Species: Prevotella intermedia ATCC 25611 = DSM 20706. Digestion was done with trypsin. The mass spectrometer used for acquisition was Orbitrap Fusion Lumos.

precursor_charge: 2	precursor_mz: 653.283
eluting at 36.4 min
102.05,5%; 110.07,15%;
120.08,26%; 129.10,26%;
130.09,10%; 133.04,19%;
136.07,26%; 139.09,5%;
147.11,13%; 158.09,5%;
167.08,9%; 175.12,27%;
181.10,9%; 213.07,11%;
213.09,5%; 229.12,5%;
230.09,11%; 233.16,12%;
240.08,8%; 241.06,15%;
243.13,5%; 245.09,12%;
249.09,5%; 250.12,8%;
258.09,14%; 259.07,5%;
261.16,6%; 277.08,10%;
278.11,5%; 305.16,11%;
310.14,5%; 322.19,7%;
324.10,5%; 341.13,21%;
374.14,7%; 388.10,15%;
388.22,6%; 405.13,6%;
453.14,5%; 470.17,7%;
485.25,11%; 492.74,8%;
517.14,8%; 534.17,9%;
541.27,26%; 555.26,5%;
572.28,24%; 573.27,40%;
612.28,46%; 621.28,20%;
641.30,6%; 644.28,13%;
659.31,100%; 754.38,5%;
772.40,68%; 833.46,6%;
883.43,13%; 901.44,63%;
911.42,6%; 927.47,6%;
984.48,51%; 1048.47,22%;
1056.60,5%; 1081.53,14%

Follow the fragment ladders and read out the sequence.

A neutral mass of 1304.551 Da follows from the precursor at m/z 653.283 with charge 2+.

y ladder, starting at 19.018 for water plus a proton, read from the C-terminus:
y1 175.12: +156.10 = R
y2 322.19: +147.07 = F
y3 485.25: +163.06 = Y
y4 572.28: +87.03 = S
y5 659.31: +87.03 = S
y6 772.40: +113.09 = L/I
y7 901.44: +129.04 = E
y8 1048.47: +147.03 = M(+15.99)
End of the y ladder to MH+: 257.09 = a gap that may be C(+57.02) + P, or E + Q (this step gives no order)

Series: b; read from: N-terminus; start: a proton (1.007):
b2 258.09: +257.08 = a gap that may be C(+57.02) + P, or E + Q (this step gives no order)
b3 405.13: +147.04 = M(+15.99)
b4 534.17: +129.04 = E

Combined: [gap 257.08]M(+15.99)ELSSYFR. These steps give only the mass of each gap. L stands for leucine or isoleucine, which have the same mass.

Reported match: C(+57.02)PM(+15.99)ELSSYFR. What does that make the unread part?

257.08: C(+57.02)P, 257.083 by calculation
Whole peptide: calculated 1304.553 Da, measured 1304.551.

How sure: very high, 99%
Fragment annotation: immonium E 102.05, immonium F 120.08, a1 133.04, immonium Y 136.07, y1-17 158.09, y1 175.12, a2 230.09, b2-18 240.08, int EL 243.13, int PM(+15.99) 245.09, int M(+15.99)E-28 249.09, b2 258.09, int M(+15.99)E-18 259.07, int M(+15.99)E 277.08, y2-17 305.16, y2 322.19, b3-64 341.13, int PM(+15.99)E 374.14, b3 405.13, b4-64 470.17, y3 485.25, b4 534.17, y9-64^2 541.27, y4 572.28, y9^2 573.27, precursor-64^2 621.28, y5-18 641.30, precursor-18^2 644.28, y5 659.31, y6-18 754.38, y6 772.40, y7-18 883.43, y7 901.44, y8-64 984.48, y8 1048.47, y9-64 1081.53